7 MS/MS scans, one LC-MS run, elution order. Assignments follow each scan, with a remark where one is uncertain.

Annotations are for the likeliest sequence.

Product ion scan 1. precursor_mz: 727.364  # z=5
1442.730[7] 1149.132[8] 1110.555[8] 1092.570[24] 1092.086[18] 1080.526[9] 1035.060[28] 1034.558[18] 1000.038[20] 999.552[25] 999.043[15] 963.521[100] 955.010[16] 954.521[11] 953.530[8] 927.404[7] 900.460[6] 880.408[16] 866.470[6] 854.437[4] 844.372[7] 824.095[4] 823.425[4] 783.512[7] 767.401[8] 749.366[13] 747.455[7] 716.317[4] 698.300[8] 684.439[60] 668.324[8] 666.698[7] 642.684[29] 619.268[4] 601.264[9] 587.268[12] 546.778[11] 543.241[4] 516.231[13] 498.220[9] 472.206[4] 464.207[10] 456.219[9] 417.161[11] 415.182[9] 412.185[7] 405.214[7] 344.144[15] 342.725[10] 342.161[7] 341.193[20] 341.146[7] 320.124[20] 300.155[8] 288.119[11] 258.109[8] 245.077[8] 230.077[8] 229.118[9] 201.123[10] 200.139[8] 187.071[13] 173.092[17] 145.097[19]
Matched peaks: y3 +HGK at 341.193, y4 +D at 456.219, y7 +GHV at 749.366, y8 +M at 880.408, y10 +TV at 1080.526, y18^2 at 963.521, y18^3 at 642.684, y19^2 +A at 999.043, y20^2 +A at 1034.558, y21^2 +D at 1092.086, y24^3 +GDL at 823.425, b2 +TA at 173.092, b3 +D at 288.119, b4 +E at 417.161, b5 +V at 516.231, b6 +A at 587.268, b7 +E at 716.317, b8 +Q at 844.372, y18-H2O^2 at 954.521, y18-NH3^2 at 955.010, b5-H2O at 498.220, b7-H2O at 698.300, b9-H2O at 927.404, a2 at 145.097, internal-AD at 187.071, internal-VT at 201.123, internal-EV at 229.118, internal-DE at 245.077, internal-EQ at 258.109, internal-EVA at 300.155, internal-FGD at 320.124, internal-DEV at 344.144, internal-ADEV at 415.182, y19^2 M+1 at 999.552, y20^2 M+1 at 1035.060
Interpretation: TADEVAEQTAFGDLDAAPVTRPPVVTVMGHVDHGK picked at isotope +2 (confidence 99%)
Monoisotopic mass: 3629.7784 Da
Share of listed intensity explained: 65%
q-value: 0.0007

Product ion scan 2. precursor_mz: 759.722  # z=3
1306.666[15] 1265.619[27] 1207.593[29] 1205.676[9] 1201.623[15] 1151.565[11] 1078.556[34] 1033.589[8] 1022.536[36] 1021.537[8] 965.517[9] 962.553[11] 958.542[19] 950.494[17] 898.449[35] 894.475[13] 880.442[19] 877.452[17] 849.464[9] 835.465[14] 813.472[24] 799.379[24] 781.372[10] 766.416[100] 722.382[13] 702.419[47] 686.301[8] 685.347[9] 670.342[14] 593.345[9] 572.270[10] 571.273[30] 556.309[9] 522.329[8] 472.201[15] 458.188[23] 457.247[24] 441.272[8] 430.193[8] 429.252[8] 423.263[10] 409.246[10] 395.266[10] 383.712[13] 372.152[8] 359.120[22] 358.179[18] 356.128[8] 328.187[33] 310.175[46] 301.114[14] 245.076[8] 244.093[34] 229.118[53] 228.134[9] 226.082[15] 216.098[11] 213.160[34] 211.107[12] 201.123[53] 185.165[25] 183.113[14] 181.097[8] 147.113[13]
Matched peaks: y1 +K at 147.113, y2 +Y at 310.175, y3 +V at 409.246, y4 +L at 522.329, y6 +PM(+15.99) at 766.416, y6^2 at 383.712, y7 +Q at 894.475, y8 +A at 965.517, y9 +G at 1022.536, y10 +E at 1151.565, y11 +N at 1265.619, b2 +EV at 229.118, b3 +V at 328.187, b4 +I at 441.272, b6 +DE at 685.347, b7 +N at 799.379, b8 +V at 898.449, y6-CH4SO at 702.419, y7-NH3 at 877.452, y9-CH4SO at 958.542, y11-CH4SO at 1201.623, b2-H2O at 211.107, b4-H2O at 423.263, b7-H2O at 781.372, b8-H2O at 880.442, a2 at 201.123, internal-VI-CO at 185.165, internal-VI at 213.160, internal-EN-CO at 216.098, internal-EN-H2O at 226.082, internal-IN at 228.134, internal-EN at 244.093, internal-DE at 245.076, internal-NEG at 301.114, internal-PM(+15.99)L at 358.179, internal-DEN at 359.120, internal-NEGA at 372.152, internal-PM(+15.99)LV at 457.247, internal-DENV at 458.188, internal-IDEN at 472.201
Interpretation: EVVIDENVINEGAQPM(+15.99)LVYK picked at isotope +1 (confidence 99%)
Monoisotopic mass: 2275.1406 Da
Share of listed intensity explained: 74%
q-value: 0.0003

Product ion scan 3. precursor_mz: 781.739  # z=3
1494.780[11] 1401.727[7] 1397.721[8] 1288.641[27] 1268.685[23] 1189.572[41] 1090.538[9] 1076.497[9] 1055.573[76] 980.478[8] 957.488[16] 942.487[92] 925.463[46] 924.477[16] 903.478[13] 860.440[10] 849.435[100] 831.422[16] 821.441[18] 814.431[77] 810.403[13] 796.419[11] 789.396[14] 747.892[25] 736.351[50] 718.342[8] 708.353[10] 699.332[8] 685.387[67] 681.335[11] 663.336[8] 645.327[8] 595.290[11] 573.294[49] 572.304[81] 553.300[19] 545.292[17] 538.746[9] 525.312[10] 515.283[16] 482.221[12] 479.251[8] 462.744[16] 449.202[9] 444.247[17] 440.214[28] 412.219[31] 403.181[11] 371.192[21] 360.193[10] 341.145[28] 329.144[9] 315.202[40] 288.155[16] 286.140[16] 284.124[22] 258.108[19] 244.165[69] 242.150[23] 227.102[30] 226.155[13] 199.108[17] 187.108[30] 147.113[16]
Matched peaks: y1 +K at 147.113, y2 +P at 244.165, y3 +A at 315.202, y4 +E at 444.247, y5 +A at 515.283, y6 +G at 572.304, y7 +I at 685.387, y8 +E at 814.431, y9 +Q at 942.487, y10 +I at 1055.573, y13 +GGV at 1268.685, y14 +E at 1397.721, y15 +P at 1494.780, y15^2 at 747.892, b2 +TK(+58.01) at 288.155, b3 +D at 403.181, b6 +GIY at 736.351, b7 +L at 849.435, b11 at 1189.572, b11^2 at 595.290, b12 +V at 1288.641, b13 +I at 1401.727, y2-H2O at 226.155, y8-H2O at 796.419, y9-H2O at 924.477, y9-NH3 at 925.463, y9-H2O^2 at 462.744, b6-H2O at 718.342, b7-H2O at 831.422, b21-NH3^2 at 1090.538, a6 at 708.353, a7 at 821.441, internal-PE-CO at 199.108, internal-PE at 227.102, internal-IQ at 242.150, internal-QE at 258.108, internal-PEG at 284.124, internal-DGI at 286.140, internal-GAEA at 329.144, internal-PEGG at 341.145, internal-IQE at 371.192, internal-PEGGV at 440.214, internal-DGIY at 449.202, internal-PEGGVI at 553.300
Interpretation: TK(+58.01)DGIYLPEGGVIQEIGAEAPK (confidence 75%)

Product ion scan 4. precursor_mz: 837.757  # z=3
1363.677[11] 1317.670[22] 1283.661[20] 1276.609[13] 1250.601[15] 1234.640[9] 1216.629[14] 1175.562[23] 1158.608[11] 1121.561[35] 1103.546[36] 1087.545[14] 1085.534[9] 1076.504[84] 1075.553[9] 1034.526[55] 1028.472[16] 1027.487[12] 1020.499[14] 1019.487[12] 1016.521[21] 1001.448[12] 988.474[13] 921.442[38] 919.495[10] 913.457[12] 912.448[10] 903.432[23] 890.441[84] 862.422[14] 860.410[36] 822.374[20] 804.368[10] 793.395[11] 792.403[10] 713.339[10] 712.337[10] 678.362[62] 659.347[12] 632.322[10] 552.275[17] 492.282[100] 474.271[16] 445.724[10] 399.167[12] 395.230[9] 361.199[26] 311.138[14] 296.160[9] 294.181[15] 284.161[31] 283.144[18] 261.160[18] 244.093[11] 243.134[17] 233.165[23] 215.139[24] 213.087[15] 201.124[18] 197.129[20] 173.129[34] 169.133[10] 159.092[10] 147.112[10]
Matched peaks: y1 +K at 147.112, y2 +F at 294.181, y3 +T at 395.230, y4 +P at 492.282, y5 +W at 678.362, y6 +D at 793.395, y7 +P at 890.441, y7^2 at 445.724, y8 +E at 1019.487, y9 +G at 1076.504, y10 +V at 1175.562, y11 +T at 1276.609, b2 +EL at 243.134, b8 at 822.374, b9 +V at 921.442, b10 +I at 1034.526, b11 +S at 1121.561, b12 +L at 1234.640, y4-H2O at 474.271, b3-H2O at 296.160, b6-H2O at 552.275, b8-H2O at 804.368, b9-H2O at 903.432, b10-H2O at 1016.521, b11-H2O at 1103.546, b12-H2O at 1216.629, b13-H2O at 1317.670, b13-H2O^2 at 659.347, a2 at 215.139, internal-IS-CO at 173.129, internal-IS at 201.124, internal-PD at 213.087, internal-PDW at 399.167, imm W at 159.092
Interpretation: ELAAQGHDVISLTVGEPDWPTFK picked at isotope +1 (confidence 99%)
Monoisotopic mass: 2509.2489 Da
Share of listed intensity explained: 67%
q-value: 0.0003

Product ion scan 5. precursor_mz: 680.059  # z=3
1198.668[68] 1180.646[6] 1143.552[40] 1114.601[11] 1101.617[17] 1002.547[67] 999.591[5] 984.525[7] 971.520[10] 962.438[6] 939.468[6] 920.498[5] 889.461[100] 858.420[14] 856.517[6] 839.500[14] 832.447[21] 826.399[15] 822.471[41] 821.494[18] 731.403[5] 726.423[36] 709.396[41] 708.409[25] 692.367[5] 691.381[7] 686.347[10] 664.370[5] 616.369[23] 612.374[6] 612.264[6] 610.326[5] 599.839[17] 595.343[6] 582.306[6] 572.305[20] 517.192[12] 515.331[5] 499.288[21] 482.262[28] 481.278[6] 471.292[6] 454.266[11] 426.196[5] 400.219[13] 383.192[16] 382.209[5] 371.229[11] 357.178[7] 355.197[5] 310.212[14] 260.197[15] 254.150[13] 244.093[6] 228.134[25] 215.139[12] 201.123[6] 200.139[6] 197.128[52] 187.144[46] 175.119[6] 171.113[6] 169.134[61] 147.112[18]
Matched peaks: y1 +K at 147.112, y2 +L at 260.197, y3^2 +I at 187.144, y5 +NE at 616.369, y6 +D at 731.403, y7 +T at 832.447, y8 +G at 889.461, y9 +I at 1002.547, y10 +V at 1101.617, y11 +P at 1198.668, y11^2 at 599.839, b4 at 400.219, b5 +V at 499.288, b6 +L at 612.374, b7 +N at 726.423, b8 +I at 839.500, y9-H2O at 984.525, y11-H2O at 1180.646, b4-H2O at 382.209, b4-NH3 at 383.192, b5-H2O at 481.278, b5-NH3 at 482.262, b6-NH3 at 595.343, b7-H2O at 708.409, b7-NH3 at 709.396, b8-H2O at 821.494, b8-NH3 at 822.471, a5 at 471.292, internal-PV-CO at 169.134, internal-IG at 171.113, internal-PV at 197.128, internal-LN-CO at 200.139, internal-TL at 215.139, internal-LN at 228.134, internal-NE at 244.093, internal-IPV at 310.212, internal-NEI at 357.178, internal-GTLV at 371.229
Interpretation: QGTLVLNIPVIGTDNEILK picked at isotope +1 (confidence 99%)
Monoisotopic mass: 2036.1518 Da
Share of listed intensity explained: 78%
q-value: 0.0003

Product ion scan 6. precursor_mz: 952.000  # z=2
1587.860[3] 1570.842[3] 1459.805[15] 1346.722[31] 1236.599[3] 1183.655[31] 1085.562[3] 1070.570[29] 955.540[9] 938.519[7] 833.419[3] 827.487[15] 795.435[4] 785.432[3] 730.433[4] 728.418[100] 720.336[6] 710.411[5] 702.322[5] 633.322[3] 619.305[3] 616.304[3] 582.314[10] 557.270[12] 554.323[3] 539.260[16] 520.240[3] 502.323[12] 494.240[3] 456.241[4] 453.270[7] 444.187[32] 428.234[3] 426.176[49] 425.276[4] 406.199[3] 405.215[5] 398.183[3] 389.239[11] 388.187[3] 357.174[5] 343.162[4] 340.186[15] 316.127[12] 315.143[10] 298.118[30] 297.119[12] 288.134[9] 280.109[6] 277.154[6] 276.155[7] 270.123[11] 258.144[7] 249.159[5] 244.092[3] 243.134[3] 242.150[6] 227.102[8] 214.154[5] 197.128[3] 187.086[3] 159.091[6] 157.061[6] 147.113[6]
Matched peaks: y1 +K at 147.113, y2 +E at 276.155, y3 +L at 389.239, y4 +L at 502.323, y6 +PE at 728.418, y7 +V at 827.487, y8 +Q at 955.540, y9 +D at 1070.570, y10 +L at 1183.655, y11 +Y at 1346.722, y12 +L at 1459.805, y13 +Q at 1587.860, b2 +EW at 316.127, b3 +Q at 444.187, b4 +L at 557.270, b5 +Y at 720.336, b6 +L at 833.419, y2-H2O at 258.144, y6-H2O at 710.411, y8-NH3 at 938.519, y13-NH3 at 1570.842, y13-H2O^2 at 785.432, b2-H2O at 298.118, b3-H2O at 426.176, b4-H2O at 539.260, b5-H2O at 702.322, a2 at 288.134, internal-VP at 197.128, internal-QL-CO at 214.154, internal-PE at 227.102, internal-QL at 242.150, internal-EL at 243.134, internal-DQ at 244.092, internal-LY-CO at 249.159, internal-LY at 277.154, internal-WQ at 315.143, internal-PEL at 340.186, internal-DQV at 343.162, internal-LDQ at 357.174, internal-QLY at 405.215, internal-PELL at 453.270, internal-YLDQ at 520.240, internal-PELLE at 582.314, imm W at 159.091
Interpretation: EWQLYLDQVPELLEK (confidence 99%)
Monoisotopic mass: 1901.9775 Da
Share of listed intensity explained: 87%
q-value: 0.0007

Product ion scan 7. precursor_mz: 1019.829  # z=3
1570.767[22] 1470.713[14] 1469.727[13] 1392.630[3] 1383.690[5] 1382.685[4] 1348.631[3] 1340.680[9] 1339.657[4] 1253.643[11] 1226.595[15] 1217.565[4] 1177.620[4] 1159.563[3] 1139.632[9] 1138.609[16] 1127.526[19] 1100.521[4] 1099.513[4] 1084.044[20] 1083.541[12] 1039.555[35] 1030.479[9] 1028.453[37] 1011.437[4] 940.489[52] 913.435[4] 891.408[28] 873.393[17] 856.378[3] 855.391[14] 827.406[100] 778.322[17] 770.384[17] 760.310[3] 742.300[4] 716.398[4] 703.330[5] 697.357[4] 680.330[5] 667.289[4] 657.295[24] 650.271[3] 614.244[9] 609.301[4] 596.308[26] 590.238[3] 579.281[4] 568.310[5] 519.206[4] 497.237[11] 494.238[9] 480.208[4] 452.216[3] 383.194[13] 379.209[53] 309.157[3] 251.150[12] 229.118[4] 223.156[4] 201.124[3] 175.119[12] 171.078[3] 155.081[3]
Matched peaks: y1 +R at 175.119, y3 +GF at 379.209, y4 +D at 494.238, y5 +Y at 657.295, y6 +L at 770.384, y7 +G at 827.406, y8 +L at 940.489, y9 +V at 1039.555, y11 +DV at 1253.643, y12 +E at 1382.685, y13 +S at 1469.727, y14 +T at 1570.767, y20^2 at 1083.541, b7 at 650.271, b8 +Q at 778.322, b9 +I at 891.408, b2-H2O at 171.078, b8-H2O at 760.310, b9-H2O at 873.393, b11-NH3 at 1028.453, internal-PG at 155.081, internal-VT at 201.124, internal-ID at 229.118, internal-PGID at 383.194, internal-PGIDN at 497.237, internal-PGIDNV at 596.308, y20^2 M+1 at 1084.044, y12 M+1 at 1383.690
Interpretation: STASSSEQIPGIDNVTSEDVVLGLYDGFR picked at isotope +1 (confidence 98%)
Monoisotopic mass: 3055.4622 Da
Share of listed intensity explained: 71%
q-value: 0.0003

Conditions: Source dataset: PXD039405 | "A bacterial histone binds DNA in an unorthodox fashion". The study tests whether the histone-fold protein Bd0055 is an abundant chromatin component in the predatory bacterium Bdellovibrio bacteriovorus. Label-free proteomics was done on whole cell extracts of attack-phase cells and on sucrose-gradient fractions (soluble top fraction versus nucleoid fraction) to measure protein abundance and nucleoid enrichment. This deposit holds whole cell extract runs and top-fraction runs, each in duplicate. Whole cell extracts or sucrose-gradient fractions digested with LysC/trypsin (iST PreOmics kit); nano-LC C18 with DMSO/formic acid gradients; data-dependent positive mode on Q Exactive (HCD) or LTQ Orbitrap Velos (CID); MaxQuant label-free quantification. The sample: organism: Bdellovibrio bacteriovorus; material: cells; extract: whole cell extract; method: Q Exactive, HCD, 120 min gradient. The digesting enzyme was trypsin. Fragmented by HCD.